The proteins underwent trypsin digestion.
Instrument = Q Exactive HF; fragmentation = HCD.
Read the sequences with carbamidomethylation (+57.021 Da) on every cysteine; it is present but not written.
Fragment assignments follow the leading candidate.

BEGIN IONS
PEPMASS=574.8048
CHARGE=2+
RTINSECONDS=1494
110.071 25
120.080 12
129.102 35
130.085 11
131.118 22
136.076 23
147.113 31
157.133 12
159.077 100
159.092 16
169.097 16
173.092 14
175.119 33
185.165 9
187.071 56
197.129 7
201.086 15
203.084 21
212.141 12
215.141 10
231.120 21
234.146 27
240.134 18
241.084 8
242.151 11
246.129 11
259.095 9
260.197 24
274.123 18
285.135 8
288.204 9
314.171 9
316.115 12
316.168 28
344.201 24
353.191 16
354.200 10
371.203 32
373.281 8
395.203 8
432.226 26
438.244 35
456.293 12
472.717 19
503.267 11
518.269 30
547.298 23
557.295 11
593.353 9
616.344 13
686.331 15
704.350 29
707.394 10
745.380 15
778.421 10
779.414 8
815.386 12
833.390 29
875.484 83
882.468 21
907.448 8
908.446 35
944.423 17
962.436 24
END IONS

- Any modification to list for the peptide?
  Modifications to report: none.

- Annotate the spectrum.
  - 175.119: y(1)+ +R
- 288.204: y(2)+ +L
- 456.293: y(4)+ +AP
- 593.353: y(5)+ +H
- 707.394: y(6)+ +N
- 354.200: y(6)++
- 778.421: y(7)+ +A
- 875.484: y(8)+ +P
- 438.244: y(8)++
- 518.269: y(9)++ +C
- 274.123: b(2)+ +LC
- 246.129: a(2)+
- 110.071: imm H

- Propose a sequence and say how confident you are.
  LCPANHAPLR (prob. 99%)

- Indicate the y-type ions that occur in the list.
  y1, y2, y4, y5, y6, y7, y8 and y9.

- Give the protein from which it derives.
  Catenin beta-1 (CTNNB1, Q0VCX4), residues 519 to 528.

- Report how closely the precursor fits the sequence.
  The computed m/z is 574.8033; the error is therefore +2.6 ppm.

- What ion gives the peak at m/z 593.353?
  That peak, m/z 593.353, is y(5)+: the last 5 residues (HAPLR), charge 1+.